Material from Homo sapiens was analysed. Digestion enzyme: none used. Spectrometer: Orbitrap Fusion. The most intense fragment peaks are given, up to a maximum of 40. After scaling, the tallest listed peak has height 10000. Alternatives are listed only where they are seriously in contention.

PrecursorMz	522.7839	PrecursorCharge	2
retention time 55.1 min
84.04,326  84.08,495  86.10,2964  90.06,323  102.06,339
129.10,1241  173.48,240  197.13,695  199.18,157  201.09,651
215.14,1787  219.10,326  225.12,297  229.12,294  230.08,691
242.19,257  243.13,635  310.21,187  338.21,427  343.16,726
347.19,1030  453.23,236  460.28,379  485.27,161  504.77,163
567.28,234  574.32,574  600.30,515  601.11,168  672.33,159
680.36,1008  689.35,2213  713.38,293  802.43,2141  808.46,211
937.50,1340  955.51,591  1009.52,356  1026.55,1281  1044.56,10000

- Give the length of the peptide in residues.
  The peptide is 9 residues long.

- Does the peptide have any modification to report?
  The answer is no.

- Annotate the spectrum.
  90.06 is y1 +A | 219.10 is y2 +E | 347.19 is y3 +K | 460.28 is y4 +L | 574.32 is y5 +N | 689.35 is y6 +D | 802.43 is y7 +I | 243.13 is b2 +EL | 955.51 is b8 | 201.09 is y2-18 | 672.33 is y6-17 | 225.12 is b2-18 | 338.21 is b3-18 | 567.28 is b5-18 | 680.36 is b6-18 | 808.46 is b7-18 | 937.50 is b8-18 | 102.06 is a1 | 215.14 is a2 | 1044.56 is prec | 229.12 is internal-ID | 230.08 is internal-DN | 242.19 is internal-LK | 343.16 is internal-IDN | 485.27 is internal-NLKE | 84.04 is imm E-18 | 84.08 is imm K-17 | 86.10 is imm L/I

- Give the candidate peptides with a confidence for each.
  ELIDNLKEA
Reliability: 0.99

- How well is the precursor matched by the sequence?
  The calculated m/z is 522.7822, so the error is +3.2 ppm.